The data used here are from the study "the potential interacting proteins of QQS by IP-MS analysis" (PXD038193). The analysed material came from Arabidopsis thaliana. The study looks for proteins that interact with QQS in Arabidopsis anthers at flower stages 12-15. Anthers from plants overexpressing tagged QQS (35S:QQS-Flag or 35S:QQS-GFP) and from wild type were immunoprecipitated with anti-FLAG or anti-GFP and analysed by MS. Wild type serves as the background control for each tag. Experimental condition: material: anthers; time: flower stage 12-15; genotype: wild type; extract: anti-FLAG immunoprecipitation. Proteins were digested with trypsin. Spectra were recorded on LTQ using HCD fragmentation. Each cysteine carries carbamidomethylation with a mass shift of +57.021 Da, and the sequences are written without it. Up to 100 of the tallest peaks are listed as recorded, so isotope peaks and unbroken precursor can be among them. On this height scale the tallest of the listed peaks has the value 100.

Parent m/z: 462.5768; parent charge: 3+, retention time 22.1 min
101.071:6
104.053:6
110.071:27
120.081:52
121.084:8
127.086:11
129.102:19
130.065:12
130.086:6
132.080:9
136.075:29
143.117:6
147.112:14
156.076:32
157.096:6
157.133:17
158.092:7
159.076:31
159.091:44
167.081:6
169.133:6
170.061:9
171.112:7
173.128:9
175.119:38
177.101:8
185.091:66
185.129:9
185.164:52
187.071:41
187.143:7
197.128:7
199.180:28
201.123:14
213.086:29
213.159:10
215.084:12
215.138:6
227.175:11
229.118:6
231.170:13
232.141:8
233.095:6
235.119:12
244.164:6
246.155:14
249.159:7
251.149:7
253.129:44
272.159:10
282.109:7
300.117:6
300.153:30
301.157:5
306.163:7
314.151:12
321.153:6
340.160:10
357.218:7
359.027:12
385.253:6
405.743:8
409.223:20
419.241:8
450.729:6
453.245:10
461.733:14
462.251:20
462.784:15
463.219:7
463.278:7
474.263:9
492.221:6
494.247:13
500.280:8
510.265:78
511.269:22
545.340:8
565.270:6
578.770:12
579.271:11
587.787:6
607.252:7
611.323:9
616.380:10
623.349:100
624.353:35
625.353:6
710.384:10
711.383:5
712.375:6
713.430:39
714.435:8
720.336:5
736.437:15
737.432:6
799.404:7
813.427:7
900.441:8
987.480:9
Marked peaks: 175.119 -> y1+ +R, 246.155 -> y2+ +A, 474.263 -> y4+ +VE, 611.323 -> y5+ +H, 306.163 -> y5++, 712.375 -> y6+ +T, 799.404 -> y7+ +S, 900.441 -> y8+ +T, 450.729 -> y8++, 987.480 -> y9+ +S, 494.247 -> y9++, 213.159 -> b2+ +LV, 158.092 -> y1-NH3+, 578.770 -> y10-NH3++, 185.164 -> a2+, 110.071 -> immonium H, 159.091 -> immonium W, 579.271 -> y10-NH3++ isotope
Possible peptides: {"LVWSTSTHVEAR": "very strong, 99%"}
Formula: C61H96N18O19
Explained intensity: 19%
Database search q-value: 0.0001
Observed mass: 1384.709 Da
Residues the ladder does not order: L1-V2, V9-E10